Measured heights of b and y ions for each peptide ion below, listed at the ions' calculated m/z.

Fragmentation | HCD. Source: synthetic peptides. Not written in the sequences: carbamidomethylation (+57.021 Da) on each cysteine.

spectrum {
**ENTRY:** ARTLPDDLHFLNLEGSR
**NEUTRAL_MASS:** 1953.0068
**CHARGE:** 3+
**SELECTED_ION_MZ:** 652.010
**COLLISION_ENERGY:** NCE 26
175.119[3] y1, 319.172[10] y3, 448.215[10] y4, 510.267[96] b9++
536.780[37] y9++, 561.299[9] y5, 583.801[61] b10++, 593.322[95] y10++
640.343[31] b11++, 650.836[21] y11++, 654.357[15] b6, 675.342[41] y6
697.365[24] b12++, 753.907[9] b13++, 769.384[100] b7, 788.426[58] y7
818.428[20] b14++, 882.468[67] b8, 935.495[87] y8, 1019.527[4] b9
1072.553[5] y9
}

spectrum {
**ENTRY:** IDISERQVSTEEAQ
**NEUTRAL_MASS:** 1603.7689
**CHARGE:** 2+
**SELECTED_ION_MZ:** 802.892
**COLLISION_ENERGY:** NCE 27
147.076[100] y1, 218.114[73] y2, 229.118[14] b2, 342.202[5] b3
347.156[11] y3, 429.234[2] b4, 471.256[2] b8++, 476.199[5] y4
514.772[1] b9++, 565.296[1] b10++, 577.246[4] y5, 629.817[7] b11++
664.278[7] y6, 694.339[10] b12++, 714.378[5] b6, 729.857[2] b13++
842.437[7] b7, 941.505[37] b8, 1028.537[13] b9, 1047.506[3] y9
1129.585[11] b10, 1176.549[2] y10, 1258.627[21] b11, 1263.581[7] y11
1376.665[2] y12, 1387.670[33] b12, 1458.707[30] b13, 1491.692[1] y13
}

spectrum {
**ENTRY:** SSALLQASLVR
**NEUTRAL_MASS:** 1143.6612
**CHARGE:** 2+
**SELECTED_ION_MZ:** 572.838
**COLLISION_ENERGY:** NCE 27
175.071[5] b2, 175.119[8] y1, 246.108[43] b3, 274.187[6] y2
337.203[5] y6++, 359.193[37] b4, 387.271[7] y3, 393.745[8] y7++
450.287[4] y8++, 472.277[17] b5, 474.303[23] y4, 485.806[7] y9++
545.341[51] y5, 600.335[4] b6, 673.399[100] y6, 786.483[88] y7
899.567[22] y8, 970.604[12] y9
}

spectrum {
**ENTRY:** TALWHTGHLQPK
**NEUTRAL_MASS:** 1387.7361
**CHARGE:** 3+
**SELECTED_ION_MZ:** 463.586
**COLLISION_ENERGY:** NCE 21
173.092[30] b2, 244.166[6] y2, 286.176[5] b3, 390.722[2] y7++
452.725[2] b8++, 459.251[14] y8++, 485.308[2] y4, 552.291[34] y9++
573.296[1] b10++, 608.833[100] y10++, 644.352[20] y11++, 679.389[2] y6
780.436[3] y7, 917.495[2] y8
}

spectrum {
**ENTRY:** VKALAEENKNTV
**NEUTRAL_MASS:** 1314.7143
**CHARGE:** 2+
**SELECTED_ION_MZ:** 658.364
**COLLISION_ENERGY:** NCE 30
219.134[32] y2, 228.171[95] b2, 299.208[33] b3, 412.292[11] b4
461.272[18] y4, 483.329[24] b5, 549.301[35] b10++, 575.315[19] y5
599.825[57] b11++, 608.830[52] y11++, 612.372[12] b6, 704.357[15] y6
833.400[36] y7, 904.437[47] y8, 983.552[32] b9, 1017.521[36] y9
1088.558[100] y10, 1097.595[16] b10
}